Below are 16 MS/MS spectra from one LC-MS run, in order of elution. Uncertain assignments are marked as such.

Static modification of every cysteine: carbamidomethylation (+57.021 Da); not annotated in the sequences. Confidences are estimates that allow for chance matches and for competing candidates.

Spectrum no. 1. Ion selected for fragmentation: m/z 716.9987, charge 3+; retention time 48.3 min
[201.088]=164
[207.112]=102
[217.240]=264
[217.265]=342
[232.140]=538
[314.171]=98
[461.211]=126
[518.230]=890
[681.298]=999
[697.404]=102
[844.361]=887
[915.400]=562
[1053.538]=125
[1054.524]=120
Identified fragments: 232.140 y2, 461.211 y4, 518.230 y5, 681.298 y6, 844.361 y7, 915.400 y8, 201.088 b2, 314.171 b3
Leading candidate: EAILKNEDGTYAYYGNDGR - very likely
Precursor error: -0.8 ppm
Bond coverage: 8 of 18

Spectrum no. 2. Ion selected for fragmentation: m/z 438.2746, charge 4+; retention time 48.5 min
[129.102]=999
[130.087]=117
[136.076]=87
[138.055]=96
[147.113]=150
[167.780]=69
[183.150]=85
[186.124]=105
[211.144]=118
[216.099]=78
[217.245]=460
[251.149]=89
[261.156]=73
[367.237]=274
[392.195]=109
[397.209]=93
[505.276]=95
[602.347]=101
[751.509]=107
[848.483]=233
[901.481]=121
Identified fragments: 147.113 y1, 261.156 y2, 392.195 y3, 505.276 y4, 901.481 y8, 129.102 y1-H2O, 130.087 y1-NH3, 211.144 b2-NH3, 397.209 internal PEAV
Leading candidate: VKPIIIGKPEAVIMNK - very likely
Precursor error: +6.1 ppm
Bond coverage: 5 of 15

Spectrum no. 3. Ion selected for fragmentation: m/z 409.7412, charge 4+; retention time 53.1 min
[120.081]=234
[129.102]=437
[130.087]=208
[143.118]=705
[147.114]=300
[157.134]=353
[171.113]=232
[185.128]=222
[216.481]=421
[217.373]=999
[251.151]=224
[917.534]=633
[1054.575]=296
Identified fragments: 147.114 y1, 917.534 y8, 1054.575 y9, 185.128 b2, 129.102 y1-H2O, 130.087 y1-NH3, 157.134 a2
Leading candidate: LAVNAIHLDVTDKVK - very likely
Precursor error: +0.1 ppm
Bond coverage: 4 of 14

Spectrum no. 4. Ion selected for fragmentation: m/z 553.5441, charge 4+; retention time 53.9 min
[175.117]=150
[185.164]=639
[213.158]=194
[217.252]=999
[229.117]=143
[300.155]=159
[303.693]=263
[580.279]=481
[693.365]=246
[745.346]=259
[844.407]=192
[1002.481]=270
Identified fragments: 175.117 y1, 745.346 y6, 844.407 y7, 1002.481 y9, 213.158 b2, 185.164 a2, 229.117 internal LD, 300.155 internal LDA
Leading candidate: VLLDAIGGKENVSAVTHCATR - very likely
Precursor error: -0.2 ppm
Bond coverage: 5 of 20

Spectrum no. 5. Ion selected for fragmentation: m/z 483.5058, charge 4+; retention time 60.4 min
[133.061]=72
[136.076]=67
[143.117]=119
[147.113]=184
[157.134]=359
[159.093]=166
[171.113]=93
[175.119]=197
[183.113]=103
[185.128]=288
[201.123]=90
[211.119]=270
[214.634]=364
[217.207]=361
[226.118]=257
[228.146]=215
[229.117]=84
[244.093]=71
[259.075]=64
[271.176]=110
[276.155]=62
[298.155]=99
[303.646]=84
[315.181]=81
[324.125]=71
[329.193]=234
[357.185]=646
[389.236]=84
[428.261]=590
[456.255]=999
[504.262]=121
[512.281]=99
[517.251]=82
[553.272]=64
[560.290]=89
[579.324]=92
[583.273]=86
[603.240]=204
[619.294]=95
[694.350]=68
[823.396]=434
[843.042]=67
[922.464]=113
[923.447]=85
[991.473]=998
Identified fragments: 147.113 y1, 276.155 y2, 389.236 y3, 504.262 y4, 619.294 y5, 991.473 y8, 560.290 y9^2+, 228.146 b2, 357.185 b3, 456.255 b4, 211.119 b2-NH3, 329.193 a3, 428.261 a4, 143.117 internal LG-CO, 171.113 internal LG, 201.123 internal EV-CO, 226.118 internal PQ, 229.117 internal EV, 315.181 internal WK, 603.240 internal PQFDD, 159.093 imm(W)
Leading candidate: AREVLGWKPQFDDIEK - near certain
Precursor error: -0.4 ppm
Bond coverage: 10 of 15

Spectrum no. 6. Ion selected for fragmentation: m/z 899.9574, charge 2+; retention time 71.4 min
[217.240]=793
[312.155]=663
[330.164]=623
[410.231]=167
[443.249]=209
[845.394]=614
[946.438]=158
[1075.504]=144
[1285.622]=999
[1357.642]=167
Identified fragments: 845.394 y7, 946.438 y8, 1075.504 y9, 1285.622 y11, 330.164 b3, 443.249 b4, 312.155 b3-H2O
Leading candidate: DTLLAPIETPEDQQTK - very likely
Precursor error: +0.3 ppm
Bond coverage: 6 of 15

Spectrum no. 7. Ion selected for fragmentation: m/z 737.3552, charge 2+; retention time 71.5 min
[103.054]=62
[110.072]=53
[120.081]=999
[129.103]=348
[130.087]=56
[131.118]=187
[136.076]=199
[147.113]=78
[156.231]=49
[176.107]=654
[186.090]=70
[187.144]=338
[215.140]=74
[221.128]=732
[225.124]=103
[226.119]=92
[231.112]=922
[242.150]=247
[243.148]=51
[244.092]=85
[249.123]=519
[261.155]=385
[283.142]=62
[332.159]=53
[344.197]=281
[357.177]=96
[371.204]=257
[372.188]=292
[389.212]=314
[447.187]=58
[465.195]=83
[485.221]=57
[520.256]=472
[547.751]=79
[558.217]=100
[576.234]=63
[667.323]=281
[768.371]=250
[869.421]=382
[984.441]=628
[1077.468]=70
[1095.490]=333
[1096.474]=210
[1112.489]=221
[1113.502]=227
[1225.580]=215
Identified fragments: 147.113 y1, 261.155 y2, 389.212 y3, 520.256 y4, 667.323 y5, 768.371 y6, 869.421 y7, 984.441 y8, 1112.489 y9, 1225.580 y10, 249.123 b2, 129.103 y1-H2O, 130.087 y1-NH3, 371.204 y3-H2O, 372.188 y3-NH3, 1095.490 y9-NH3, 547.751 y9-H2O^2+, 231.112 b2-H2O, 344.197 b3-H2O, 221.128 a2, 187.144 internal TL-CO, 215.140 internal TL, 242.150 internal LQ, 244.092 internal QD, 357.177 internal LQD, 465.195 internal DTTF, 120.081 imm(F), 1113.502 y9 13C
Leading candidate: FTLQDTTFMQNK - near certain
Precursor error: -0.8 ppm
Bond coverage: 10 of 11

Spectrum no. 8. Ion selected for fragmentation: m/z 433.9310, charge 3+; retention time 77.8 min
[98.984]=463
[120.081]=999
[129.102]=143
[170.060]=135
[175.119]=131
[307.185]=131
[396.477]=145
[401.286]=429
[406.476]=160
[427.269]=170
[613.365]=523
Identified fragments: 175.119 y1, 401.286 y3, 613.365 y5, 307.185 y5^2+, 427.269 b4, 120.081 imm(F)
Leading candidate: KGQLLFPDLLR - very likely
Precursor error: +0.1 ppm
Bond coverage: 4 of 10

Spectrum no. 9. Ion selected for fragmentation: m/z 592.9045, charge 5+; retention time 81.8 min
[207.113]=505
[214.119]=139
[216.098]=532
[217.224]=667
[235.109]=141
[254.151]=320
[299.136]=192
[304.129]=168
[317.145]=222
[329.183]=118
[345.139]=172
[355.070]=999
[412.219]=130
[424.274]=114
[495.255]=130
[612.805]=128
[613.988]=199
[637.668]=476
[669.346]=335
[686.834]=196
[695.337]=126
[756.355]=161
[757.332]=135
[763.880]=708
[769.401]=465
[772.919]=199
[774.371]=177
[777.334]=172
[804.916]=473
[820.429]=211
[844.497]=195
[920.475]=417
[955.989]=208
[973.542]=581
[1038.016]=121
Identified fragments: 777.334 y7, 763.880 y13^2+, 820.429 y14^2+, 920.475 y16^2+, 613.988 y16^3+, 955.989 y17^2+, 637.668 y17^3+, 216.098 b2, 317.145 b3, 774.371 b7, 686.834 y12-NH3^2+, 299.136 b3-H2O, 412.219 b4-H2O, 756.355 b7-H2O, 757.332 b7-NH3, 207.113 internal YA-CO, 235.109 internal YA, 329.183 internal NTI, 345.139 internal TEN
Leading candidate: TNTITENIYASIIHQVEKKENSGNEK - very likely
Precursor error: -0.9 ppm
Bond coverage: 8 of 25

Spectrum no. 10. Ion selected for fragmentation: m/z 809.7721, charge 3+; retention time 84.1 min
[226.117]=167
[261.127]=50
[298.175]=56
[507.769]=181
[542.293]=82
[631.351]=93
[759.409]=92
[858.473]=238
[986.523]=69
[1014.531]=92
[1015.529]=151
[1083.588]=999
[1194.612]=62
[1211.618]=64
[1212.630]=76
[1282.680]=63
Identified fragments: 631.351 y5, 759.409 y6, 858.473 y7, 986.523 y8, 1083.588 y9, 542.293 y9^2+, 1282.680 y11, 261.127 b2, 1194.612 y10-NH3, 1014.531 b10-H2O, 226.117 internal QP
Leading candidate: M[+15.9949]IGLNATTLTIAQPQVQTNIQR - very likely
Precursor error: -0.3 ppm
Bond coverage: 7 of 21

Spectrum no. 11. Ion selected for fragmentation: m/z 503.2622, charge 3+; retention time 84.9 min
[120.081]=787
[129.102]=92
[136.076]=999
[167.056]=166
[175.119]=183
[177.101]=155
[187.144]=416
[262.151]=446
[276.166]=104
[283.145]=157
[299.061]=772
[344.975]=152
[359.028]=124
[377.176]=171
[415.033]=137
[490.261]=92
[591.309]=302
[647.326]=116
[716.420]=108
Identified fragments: 175.119 y1, 262.151 y2, 377.176 y3, 490.261 y4, 591.309 y5, 177.101 a2, 120.081 imm(F)
Leading candidate: GFNLEVTGVTLDSR - very likely
Precursor error: -2.0 ppm
Bond coverage: 5 of 13

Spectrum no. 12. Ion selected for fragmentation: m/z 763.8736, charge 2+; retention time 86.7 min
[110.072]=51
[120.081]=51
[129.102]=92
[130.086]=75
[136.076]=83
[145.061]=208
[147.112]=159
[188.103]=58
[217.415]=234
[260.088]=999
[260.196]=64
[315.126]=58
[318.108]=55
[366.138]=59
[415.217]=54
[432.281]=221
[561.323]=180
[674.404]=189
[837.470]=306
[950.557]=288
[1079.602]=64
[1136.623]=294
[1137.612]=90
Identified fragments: 147.112 y1, 260.196 y2, 432.281 y4, 561.323 y5, 674.404 y6, 837.470 y7, 950.557 y8, 1079.602 y9, 1136.623 y10, 145.061 b2, 260.088 b3, 129.102 y1-H2O, 130.086 y1-NH3, 415.217 internal LETA, 136.076 imm(Y)
Leading candidate: SGDMGELYLETALK - near certain
Precursor error: -0.5 ppm
Bond coverage: 11 of 13

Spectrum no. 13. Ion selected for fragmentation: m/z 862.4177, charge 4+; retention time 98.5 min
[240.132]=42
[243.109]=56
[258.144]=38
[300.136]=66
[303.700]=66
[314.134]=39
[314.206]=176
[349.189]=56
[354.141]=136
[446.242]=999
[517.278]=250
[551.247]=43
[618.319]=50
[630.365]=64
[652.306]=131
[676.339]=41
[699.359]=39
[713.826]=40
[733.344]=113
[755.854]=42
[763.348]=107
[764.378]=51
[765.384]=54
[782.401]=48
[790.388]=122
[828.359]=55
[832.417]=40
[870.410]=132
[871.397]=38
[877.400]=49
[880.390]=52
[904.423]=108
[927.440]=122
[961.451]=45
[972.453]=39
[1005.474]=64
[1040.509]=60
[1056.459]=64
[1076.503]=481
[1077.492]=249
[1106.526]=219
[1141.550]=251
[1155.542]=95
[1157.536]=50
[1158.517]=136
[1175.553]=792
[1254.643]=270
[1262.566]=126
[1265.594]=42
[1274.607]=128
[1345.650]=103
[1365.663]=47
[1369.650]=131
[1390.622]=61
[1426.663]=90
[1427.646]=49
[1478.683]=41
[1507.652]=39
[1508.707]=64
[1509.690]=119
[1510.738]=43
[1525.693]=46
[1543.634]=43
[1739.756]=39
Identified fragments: 618.319 y5, 733.344 y6, 832.417 y7, 961.451 y8, 1076.503 y9, 1175.553 y10, 1274.607 y11, 1345.650 y12, 1508.707 y13, 354.141 b3, 652.306 b6, 765.384 b7, 1265.594 b12, 1157.536 y10-H2O, 1158.517 y10-NH3, 314.206 internal VTI
Leading candidate: [-17.0265]-QNQLNAIAKGDEVVTIGGM[+15.9949]YAVVDEVDNDNKK - very likely
Precursor error: -7.4 ppm
Bond coverage: 13 of 31

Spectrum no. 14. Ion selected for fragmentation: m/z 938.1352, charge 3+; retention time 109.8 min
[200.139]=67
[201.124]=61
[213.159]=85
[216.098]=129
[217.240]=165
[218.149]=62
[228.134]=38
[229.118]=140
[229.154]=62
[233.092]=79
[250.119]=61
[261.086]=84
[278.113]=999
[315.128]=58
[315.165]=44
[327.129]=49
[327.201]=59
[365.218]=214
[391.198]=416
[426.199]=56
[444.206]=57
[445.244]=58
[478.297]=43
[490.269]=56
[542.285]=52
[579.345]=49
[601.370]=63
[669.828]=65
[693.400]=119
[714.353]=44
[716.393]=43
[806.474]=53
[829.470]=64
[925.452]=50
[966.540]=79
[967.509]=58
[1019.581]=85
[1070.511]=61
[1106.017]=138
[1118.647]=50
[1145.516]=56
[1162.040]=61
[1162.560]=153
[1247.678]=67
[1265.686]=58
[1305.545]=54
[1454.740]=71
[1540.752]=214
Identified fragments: 218.149 y2, 365.218 y3, 478.297 y4, 579.345 y5, 693.400 y6, 806.474 y7, 1019.581 y9, 1118.647 y10, 1247.678 y11, 925.452 y16^2+, 278.113 b2, 391.198 b3, 490.269 b4, 200.139 y2-H2O, 201.124 y2-NH3, 261.086 b2-NH3, 1305.545 b12-NH3, 250.119 a2, 213.159 internal IV, 216.098 internal NT, 228.134 internal NI, 229.118 internal EV, 327.201 internal NIV
Leading candidate: YNIVLASSDEDDDKEVNVINTLFAK - near certain
Precursor error: +0.8 ppm
Bond coverage: 13 of 24

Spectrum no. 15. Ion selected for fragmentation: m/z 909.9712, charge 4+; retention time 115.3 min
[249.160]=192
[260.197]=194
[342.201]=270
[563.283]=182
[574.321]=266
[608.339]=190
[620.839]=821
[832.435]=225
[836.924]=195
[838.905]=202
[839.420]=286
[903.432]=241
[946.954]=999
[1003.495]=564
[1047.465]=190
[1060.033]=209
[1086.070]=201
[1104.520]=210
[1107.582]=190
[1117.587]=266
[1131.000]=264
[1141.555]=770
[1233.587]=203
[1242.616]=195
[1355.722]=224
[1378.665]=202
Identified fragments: 620.839 y11^2+, 838.905 y15^2+, 903.432 y16^2+, 946.954 y17^2+, 1003.495 y18^2+, 1060.033 y19^2+, 1141.555 y20^2+, 1242.616 b11, 1355.722 b12, 563.283 b10-H2O^2+
Leading candidate: VRTENISNQTVIYILSESFSDPDRVQGVNLSR - toss-up

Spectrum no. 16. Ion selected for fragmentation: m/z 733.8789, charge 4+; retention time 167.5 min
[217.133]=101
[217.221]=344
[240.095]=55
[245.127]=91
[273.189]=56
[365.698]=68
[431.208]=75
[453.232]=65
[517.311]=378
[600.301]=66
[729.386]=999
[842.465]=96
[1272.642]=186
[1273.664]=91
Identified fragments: 517.311 y5, 729.386 y7, 842.465 y8, 453.232 b4-H2O, 600.301 b5-H2O, 217.133 internal PF-CO, 245.127 internal PF, 431.208 internal PFW
Leading candidate: ELDLFMISQEVGQGLPFWLPDGATIR - toss-up

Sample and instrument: The sample was sourced from Streptococcus mutans serotype C. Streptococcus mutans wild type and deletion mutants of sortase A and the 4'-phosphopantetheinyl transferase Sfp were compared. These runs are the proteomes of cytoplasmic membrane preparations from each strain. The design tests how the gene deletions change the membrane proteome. Sample details: material: cytoplasmic membrane; medium: Terleckyj defined medium; genotype: sfp deletion. The digestion used trypsin. Spectrometer: Q Exactive HF.